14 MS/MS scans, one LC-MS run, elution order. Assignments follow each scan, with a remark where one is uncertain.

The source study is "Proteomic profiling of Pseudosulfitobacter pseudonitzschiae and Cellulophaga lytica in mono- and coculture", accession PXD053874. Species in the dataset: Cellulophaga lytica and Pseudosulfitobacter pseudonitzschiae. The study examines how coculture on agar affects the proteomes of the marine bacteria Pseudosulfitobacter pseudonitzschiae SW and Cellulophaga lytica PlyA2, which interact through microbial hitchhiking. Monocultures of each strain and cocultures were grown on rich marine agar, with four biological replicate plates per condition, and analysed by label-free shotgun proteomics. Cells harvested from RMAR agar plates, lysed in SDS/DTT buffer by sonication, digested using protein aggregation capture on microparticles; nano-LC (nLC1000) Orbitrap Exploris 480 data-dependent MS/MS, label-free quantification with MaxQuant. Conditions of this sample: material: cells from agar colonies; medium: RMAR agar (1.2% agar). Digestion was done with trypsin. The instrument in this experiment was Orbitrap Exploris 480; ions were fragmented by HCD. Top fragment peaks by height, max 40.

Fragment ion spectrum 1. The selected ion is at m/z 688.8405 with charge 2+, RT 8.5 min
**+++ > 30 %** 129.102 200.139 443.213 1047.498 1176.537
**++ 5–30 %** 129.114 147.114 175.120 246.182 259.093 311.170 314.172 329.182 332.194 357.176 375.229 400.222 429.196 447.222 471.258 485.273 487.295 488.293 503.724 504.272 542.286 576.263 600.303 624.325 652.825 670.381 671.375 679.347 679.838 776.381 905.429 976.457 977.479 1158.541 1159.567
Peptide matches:
* AKEAAETVEDNAK as its M+1 isotope [99%]
Formula: C56H94N16O24 | Monoisotopic mass: 1374.6627 Da | Explained intensity: 65% | From protein: Lipoprotein (Celly_1069, F0REU3) | Organism: Cellulophaga lytica
Fragment annotation:
147.114,y1
332.194,y3
447.222,y4
576.263,y5
776.381,y7
905.429,y8
976.457,y9
1047.498,y10
1176.537,y11
652.825,y12²⁺
200.139,b2
329.182,b3
400.222,b4
471.258,b5
600.303,b6
1158.541,b11
129.102,y1-H2O
311.170,b3-H2O
679.347,precursor-H2O²⁺
679.838,precursor-NH3²⁺

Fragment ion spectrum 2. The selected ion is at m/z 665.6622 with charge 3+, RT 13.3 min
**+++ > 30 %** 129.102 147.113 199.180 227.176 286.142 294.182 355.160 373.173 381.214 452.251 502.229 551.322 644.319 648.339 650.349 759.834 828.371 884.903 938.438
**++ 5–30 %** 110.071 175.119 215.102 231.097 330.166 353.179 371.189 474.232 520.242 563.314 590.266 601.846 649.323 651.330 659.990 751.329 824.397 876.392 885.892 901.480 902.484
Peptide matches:
* LILHADHEQNC[+71.0371]STSTVR [90%]
From protein: Citrate synthase (Celly_2176, F0RF22) | Organism: Cellulophaga lytica
Fragment annotation:
175.119,y1
563.314,y5
650.349,y6
824.397,y7
938.438,y8
759.834,y13²⁺
828.371,y14²⁺
884.903,y15²⁺
227.176,b2
751.329,y13-NH3²⁺
876.392,y15-NH3²⁺
199.180,a2
659.990,precursor-NH3³⁺
110.071,immonium H

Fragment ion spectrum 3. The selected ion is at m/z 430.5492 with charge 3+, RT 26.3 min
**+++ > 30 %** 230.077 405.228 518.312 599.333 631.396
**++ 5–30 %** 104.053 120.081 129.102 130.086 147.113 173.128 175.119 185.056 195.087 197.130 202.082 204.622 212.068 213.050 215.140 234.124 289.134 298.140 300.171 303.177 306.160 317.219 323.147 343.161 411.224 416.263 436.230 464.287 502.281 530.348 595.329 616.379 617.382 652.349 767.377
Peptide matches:
* GHQLSN(deam)GMFGIK [99%]
Formula: C56H88N16O17S | Monoisotopic mass: 1288.6234 Da | Explained intensity: 28% | From protein: Large ribosomal subunit protein uL16 (rplP, F0REZ9) | Organism: Cellulophaga lytica
Fragment annotation:
147.113,y1
317.219,y3
464.287,y4
595.329,y5
652.349,y6
767.377,y7
195.087,b2
323.147,b3
436.230,b4
129.102,y1-H2O
130.086,y1-NH3
104.053,immonium M
120.081,immonium F

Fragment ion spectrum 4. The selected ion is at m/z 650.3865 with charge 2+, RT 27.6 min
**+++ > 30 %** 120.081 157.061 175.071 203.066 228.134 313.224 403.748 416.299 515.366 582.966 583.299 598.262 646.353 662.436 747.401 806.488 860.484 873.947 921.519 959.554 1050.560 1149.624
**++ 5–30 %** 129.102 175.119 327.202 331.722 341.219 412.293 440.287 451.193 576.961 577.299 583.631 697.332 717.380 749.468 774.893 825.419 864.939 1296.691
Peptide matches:
* IGGIVLTGGGSQLK [90%]
Formula: C57H102N16O18 | Monoisotopic mass: 1298.7558 Da | Explained intensity: 28% | From protein: Cell division protein FtsA (ftsA, F0RDT6) | Organism: Cellulophaga lytica
Fragment annotation:
646.353,y7
747.401,y8
860.484,y9
959.554,y10
228.134,b3
341.219,b4
440.287,b5
129.102,y1-H2O
313.224,a4
412.293,a5
327.202,int. GGIV

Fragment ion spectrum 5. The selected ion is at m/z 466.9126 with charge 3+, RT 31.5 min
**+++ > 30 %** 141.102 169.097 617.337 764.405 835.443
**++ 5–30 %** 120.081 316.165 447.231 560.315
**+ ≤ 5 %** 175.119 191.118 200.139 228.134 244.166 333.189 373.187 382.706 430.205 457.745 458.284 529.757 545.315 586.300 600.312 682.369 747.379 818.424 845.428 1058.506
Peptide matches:
* INLNDFHGIMPK [90%]
Formula: C63H99N17O17S | Monoisotopic mass: 1397.7126 Da | Explained intensity: 5% | From protein: Na(+)-translocating NADH-quinone reductase subunit A (nqrA, F0RB65) | Organism: Cellulophaga lytica
Fragment annotation:
244.166,y2
545.315,y5
682.369,y6
1058.506,y9
529.757,y9²⁺
586.300,y10²⁺
228.134,b2
200.139,a2
120.081,immonium F

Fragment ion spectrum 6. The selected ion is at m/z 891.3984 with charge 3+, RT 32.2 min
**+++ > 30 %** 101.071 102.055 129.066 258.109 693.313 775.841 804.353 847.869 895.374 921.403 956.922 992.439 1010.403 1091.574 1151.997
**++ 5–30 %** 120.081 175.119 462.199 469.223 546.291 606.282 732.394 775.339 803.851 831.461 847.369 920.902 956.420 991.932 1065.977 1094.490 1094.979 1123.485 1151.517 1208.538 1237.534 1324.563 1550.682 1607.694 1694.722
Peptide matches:
* GAELN(deam)GFAAFSGPQSNIDSDSHYMR [45%]
Fragment annotation:
175.119,y1
469.223,y3
606.282,y4
693.313,y5
895.374,y7
1010.403,y8
1237.534,y10
1324.563,y11
775.339,y13²⁺
803.851,y14²⁺
847.369,y15²⁺
920.902,y16²⁺
956.420,y17²⁺
991.932,y18²⁺
129.066,b2
258.109,b3
101.071,a2
102.055,immonium E
120.081,immonium F
775.841,y13²⁺ iso1
804.353,y14²⁺ iso1
847.869,y15²⁺ iso1
956.922,y17²⁺ iso1

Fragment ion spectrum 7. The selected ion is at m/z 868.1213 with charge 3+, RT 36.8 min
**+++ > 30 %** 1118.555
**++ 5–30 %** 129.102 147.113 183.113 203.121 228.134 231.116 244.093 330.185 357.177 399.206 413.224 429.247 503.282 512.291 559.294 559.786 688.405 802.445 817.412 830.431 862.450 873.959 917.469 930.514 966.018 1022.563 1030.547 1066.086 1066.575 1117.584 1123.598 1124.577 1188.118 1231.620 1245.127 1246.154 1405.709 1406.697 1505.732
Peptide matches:
* LNEDSIAILKDCGISIDNGKDQLK [90%]
From protein: ATP phosphoribosyltransferase (hisG, F0RCP4) | Organism: Cellulophaga lytica
Fragment annotation:
147.113,y1
503.282,y4
688.405,y6
802.445,y7
917.469,y8
1030.547,y9
1117.584,y10
559.294,y10²⁺
1505.732,y14
817.412,y15²⁺
873.959,y16²⁺
930.514,y17²⁺
966.018,y18²⁺
1022.563,y19²⁺
1066.086,y20²⁺
1123.598,y21²⁺
1188.118,y22²⁺
1245.127,y23²⁺
228.134,b2
357.177,b3
129.102,y1-H2O
862.450,precursor-NH3³⁺
244.093,int. NE

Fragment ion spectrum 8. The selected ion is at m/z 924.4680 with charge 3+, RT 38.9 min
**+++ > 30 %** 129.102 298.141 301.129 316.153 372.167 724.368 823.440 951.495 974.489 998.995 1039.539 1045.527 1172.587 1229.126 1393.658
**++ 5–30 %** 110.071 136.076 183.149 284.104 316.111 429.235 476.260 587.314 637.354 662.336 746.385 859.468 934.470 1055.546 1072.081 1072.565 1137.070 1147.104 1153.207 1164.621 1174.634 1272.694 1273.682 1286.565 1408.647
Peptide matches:
* AEDYSKWYNELVVKADLAENSAVR as its M+1 isotope [60%]
* AEDYSKWYN(deam)ELVVKADLAENSAVR [30%]
From protein: Proline--tRNA ligase (proS, F0RGD6) | Organism: Cellulophaga lytica
Fragment annotation under the best match:
746.385,y7
859.468,y8
974.489,y9
1045.527,y10
587.314,y11²⁺
1272.694,y12
316.111,b3
136.076,immonium Y

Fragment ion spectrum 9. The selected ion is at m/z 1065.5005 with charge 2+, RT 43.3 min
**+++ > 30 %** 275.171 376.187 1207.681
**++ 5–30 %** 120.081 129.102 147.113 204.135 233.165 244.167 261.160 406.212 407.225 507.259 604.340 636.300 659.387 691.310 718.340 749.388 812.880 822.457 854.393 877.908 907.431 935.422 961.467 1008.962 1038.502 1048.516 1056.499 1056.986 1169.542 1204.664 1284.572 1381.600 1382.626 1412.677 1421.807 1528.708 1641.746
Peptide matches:
* IFDLNDKDMSCVIETMAGK [90%]
From protein: Sec translocon accessory complex subunit YajC (Celly_0127, F0RG02) | Organism: Cellulophaga lytica
Fragment annotation:
147.113,y1
204.135,y2
275.171,y3
406.212,y4
507.259,y5
636.300,y6
749.388,y7
1038.502,y10
1169.542,y11
1284.572,y12
1412.677,y13
1641.746,y15
877.908,y16²⁺
935.422,y17²⁺
1008.962,y18²⁺
261.160,b2
376.187,b3
718.340,b6
961.467,b8
1381.600,b12
691.310,b12²⁺
129.102,y1-H2O
854.393,b15-NH3²⁺
233.165,a2
1056.499,precursor-H2O²⁺
1056.986,precursor-NH3²⁺
120.081,immonium F

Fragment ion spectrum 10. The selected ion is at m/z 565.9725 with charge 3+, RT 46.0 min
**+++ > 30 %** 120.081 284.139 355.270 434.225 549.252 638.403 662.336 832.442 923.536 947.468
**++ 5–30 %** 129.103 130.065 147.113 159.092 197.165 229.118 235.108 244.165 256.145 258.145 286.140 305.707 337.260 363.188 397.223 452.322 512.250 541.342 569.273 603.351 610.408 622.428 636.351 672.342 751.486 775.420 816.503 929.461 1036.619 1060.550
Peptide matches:
* FDDIFEIFKPISPK [75%]
Fragment annotation:
147.113,y1
244.165,y2
541.342,y5
816.503,y7
603.351,y10²⁺
129.103,y1-H2O
235.108,a2
120.081,immonium F

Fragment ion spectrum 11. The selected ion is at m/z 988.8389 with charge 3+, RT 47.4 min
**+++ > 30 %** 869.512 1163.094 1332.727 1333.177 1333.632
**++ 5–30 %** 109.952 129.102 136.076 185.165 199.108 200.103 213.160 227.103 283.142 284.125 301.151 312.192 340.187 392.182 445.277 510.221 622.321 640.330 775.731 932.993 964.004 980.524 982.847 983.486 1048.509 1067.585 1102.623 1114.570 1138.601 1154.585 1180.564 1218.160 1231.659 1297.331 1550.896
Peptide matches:
* QATPEIPPMLVLDENDNPVPLVDLQGK + a sodium ion in place of a proton (+21.982 Da) (site open) [40%]
Fragment annotation:
445.277,y4
869.512,y8
1114.570,y20²⁺
1163.094,y21²⁺
200.103,b2
301.151,b3
640.330,b6
129.102,y1-H2O
1154.585,y21-NH3²⁺
283.142,b3-H2O
284.125,b3-NH3
510.221,b5-NH3
622.321,b6-H2O
185.165,int. LV-CO
199.108,int. TP
213.160,int. LV
227.103,int. PE
340.187,int. PEI

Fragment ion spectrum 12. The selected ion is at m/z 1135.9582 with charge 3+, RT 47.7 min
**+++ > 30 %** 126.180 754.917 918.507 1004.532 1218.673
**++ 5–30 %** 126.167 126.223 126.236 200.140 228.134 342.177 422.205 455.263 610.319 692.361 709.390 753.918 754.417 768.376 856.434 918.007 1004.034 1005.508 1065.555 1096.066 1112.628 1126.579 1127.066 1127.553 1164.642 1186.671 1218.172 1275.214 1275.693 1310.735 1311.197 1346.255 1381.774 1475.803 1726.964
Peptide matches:
* NINIGMAAALPDGN(deam)LIVPVIKNADQLNLVGM(ox)AK as its M+1 isotope [80%]
* NINIGMAAALPDGNLIVPVIKNADQLN(deam)LVGM(ox)AK as its M+1 isotope [5%]
From protein: Dihydrolipoamide acetyltransferase component of pyruvate dehydrogenase complex (Celly_0487, F0R9Z3) | Organism: Cellulophaga lytica
Fragment annotation under the best match:
422.205,y4
709.390,y13²⁺
1726.964,y16
1112.628,y21²⁺
1218.673,y23²⁺
1275.214,y24²⁺
1310.735,y25²⁺
1346.255,y26²⁺
1381.774,y27²⁺
1475.803,y29²⁺
228.134,b2
342.177,b3
455.263,b4
856.434,b9
1186.671,y23-CH4SO²⁺
768.376,b8-NH3
200.140,a2

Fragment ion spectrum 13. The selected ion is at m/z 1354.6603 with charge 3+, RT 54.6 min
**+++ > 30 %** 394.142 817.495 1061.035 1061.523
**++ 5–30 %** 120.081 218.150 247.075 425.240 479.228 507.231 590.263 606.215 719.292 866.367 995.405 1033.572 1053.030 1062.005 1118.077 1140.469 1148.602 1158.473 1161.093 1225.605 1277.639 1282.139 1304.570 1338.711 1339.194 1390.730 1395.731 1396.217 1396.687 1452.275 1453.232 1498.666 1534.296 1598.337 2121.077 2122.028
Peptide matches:
* MDFLTEEEYLNILESIPVENQYLEDTDPNKFIAK as its M+1 isotope [70%]
* MDFLTEEEYLN(deam)ILESIPVENQYLEDTDPNKFIAK [25%]
From protein: DNA-directed RNA polymerase subunit beta' (rpoC, F0RA29) | Organism: Cellulophaga lytica
Fragment annotation under the best match:
218.150,y2
817.495,y7
1033.572,y9
1148.602,y10
1277.639,y11
1390.730,y12
2121.077,y18
1061.035,y18²⁺
1161.093,y20²⁺
1225.605,y21²⁺
1282.139,y22²⁺
1338.711,y23²⁺
1395.731,y24²⁺
1452.275,y25²⁺
1598.337,y27²⁺
247.075,b2
394.142,b3
507.231,b4
866.367,b7
995.405,b8
1158.473,b9
1498.666,b12
590.263,b5-H2O
1140.469,b9-H2O
120.081,immonium F

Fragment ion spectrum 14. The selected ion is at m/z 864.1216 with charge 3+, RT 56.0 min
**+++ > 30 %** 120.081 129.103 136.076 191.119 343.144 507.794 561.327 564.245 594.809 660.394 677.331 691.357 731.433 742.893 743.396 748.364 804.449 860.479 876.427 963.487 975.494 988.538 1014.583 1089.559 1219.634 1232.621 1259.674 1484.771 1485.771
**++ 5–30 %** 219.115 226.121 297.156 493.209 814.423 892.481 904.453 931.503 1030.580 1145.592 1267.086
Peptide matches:
* LLGTSAWYAPGAAVSGLVQAIACDQK [90%]
From protein: Malate dehydrogenase (mdh, F0RGC3) | Organism: Cellulophaga lytica
Fragment annotation:
493.209,y4
564.245,y5
677.331,y6
748.364,y7
876.427,y8
975.494,y9
1145.592,y11
1232.621,y12
814.423,y17²⁺
963.487,b9
129.103,y1-H2O
1484.771,b16-H2O
226.121,int. APG
297.156,int. APGA
136.076,immonium Y
1485.771,b16-H2O iso1